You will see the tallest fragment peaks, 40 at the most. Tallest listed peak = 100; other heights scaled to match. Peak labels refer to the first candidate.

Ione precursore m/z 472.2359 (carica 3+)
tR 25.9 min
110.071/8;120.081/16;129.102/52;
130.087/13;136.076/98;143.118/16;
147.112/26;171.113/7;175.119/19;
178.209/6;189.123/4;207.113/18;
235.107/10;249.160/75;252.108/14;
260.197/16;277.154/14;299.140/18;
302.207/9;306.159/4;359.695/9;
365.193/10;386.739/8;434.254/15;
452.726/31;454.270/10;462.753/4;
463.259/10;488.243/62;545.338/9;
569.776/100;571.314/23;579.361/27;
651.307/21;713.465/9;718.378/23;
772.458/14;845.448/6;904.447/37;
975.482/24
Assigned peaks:
| m/z | ion |
|---|---|
| 175.119 | y1 +R |
| 306.159 | y2 +M |
| 434.254 | y3 +K |
| 571.314 | y4 +H |
| 718.378 | y5 +F |
| 359.695 | y5 2+ |
| 904.447 | y7 +GE |
| 452.726 | y7 2+ |
| 975.482 | y8 +A |
| 488.243 | y8 2+ |
| 569.776 | y9 2+ +Y |
| 651.307 | y10 2+ +Y |
| 277.154 | b2 +LY |
| 249.160 | a2 |
| 207.113 | int YA-CO |
| 235.107 | int YA |
| 110.071 | immonium H |
| 120.081 | immonium F |
| 136.076 | immonium Y |
Likeliest peptide: LYYAGEFHKMR 0.99
Elemental formula: C66H95N17O16S
Monoisotopic mass: 1413.6863 Da
Error: -0.3 ppm
Backbone bonds with an ion: 9 of 10
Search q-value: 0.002
Observed mass: 1413.686 Da
Order not fixed by the main ion series: G5-E6

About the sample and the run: The measurements used Orbitrap Fusion ETD as the mass spectrometer and HCD for fragmentation. The peptides are synthetic standards.